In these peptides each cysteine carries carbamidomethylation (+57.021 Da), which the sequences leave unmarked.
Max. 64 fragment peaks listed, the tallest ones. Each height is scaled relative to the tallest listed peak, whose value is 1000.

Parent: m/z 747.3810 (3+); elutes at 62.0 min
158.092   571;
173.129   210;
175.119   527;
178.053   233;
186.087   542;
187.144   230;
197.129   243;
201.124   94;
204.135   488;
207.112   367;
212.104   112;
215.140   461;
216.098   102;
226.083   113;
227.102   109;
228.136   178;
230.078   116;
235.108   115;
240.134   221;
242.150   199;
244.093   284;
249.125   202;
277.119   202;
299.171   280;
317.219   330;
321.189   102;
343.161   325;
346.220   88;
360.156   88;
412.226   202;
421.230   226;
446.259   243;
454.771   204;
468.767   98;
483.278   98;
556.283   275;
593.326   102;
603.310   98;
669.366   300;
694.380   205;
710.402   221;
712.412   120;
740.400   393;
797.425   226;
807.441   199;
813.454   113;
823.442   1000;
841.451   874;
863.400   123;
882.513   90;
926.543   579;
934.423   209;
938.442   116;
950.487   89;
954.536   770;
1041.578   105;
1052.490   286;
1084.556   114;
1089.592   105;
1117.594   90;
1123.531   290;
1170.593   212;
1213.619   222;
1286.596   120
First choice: TSRPNIATIYANDETFEIGK
Reliability: almost certain
Modifications: none | Molecular formula: C98H154N26O34 | Explained intensity: 68% | Cleavages seen: 13 of 19 | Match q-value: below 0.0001 | Precursor neutral mass: 2239.121 Da | Stretches of unproven order: T1-N5, D13-E14, G19-K20
Ion assignments: 158.09 = AN-CO internal | 186.09 = AN internal | 187.14 = TI-CO internal | 197.13 = TI-H2O internal | 204.14 = y2 | 207.11 = YA-CO internal | 212.10 = PN internal | 215.14 = TI internal | 228.14 = NI internal | 230.08 = ND internal | 235.11 = YA internal | 249.13 = TF internal | 277.12 = FE internal | 299.17 = NIA internal | 317.22 = y3 | 412.23 = b8-H2O++ | 421.23 = b8++ | 446.26 = y4 | 468.77 = b9-H2O++ | 556.28 = b5 | 593.33 = y5 | 669.37 = b6 | 694.38 = y6 | 712.41 = a7 | 740.40 = b7 | 813.45 = a8 | 823.44 = b8-H2O | 841.45 = b8 | 926.54 = a9 | 938.44 = y8 | 954.54 = b9 | 1052.49 = y9 | 1117.59 = b10 | 1123.53 = y10 | 1286.60 = y11

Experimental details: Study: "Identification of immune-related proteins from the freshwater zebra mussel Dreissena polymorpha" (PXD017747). The sample was taken from Dreissena polymorpha. Hemolymph centrifuged into hemocytes (Tri-reagent extraction) and plasma (acetone precipitation); short SDS-PAGE migration, single band, trypsin digestion; nanoLC C18 90 min gradient, Q Exactive HF data-dependent Top20, spectral counting. Digestion enzyme: trypsin. Instrument = Q Exactive HF.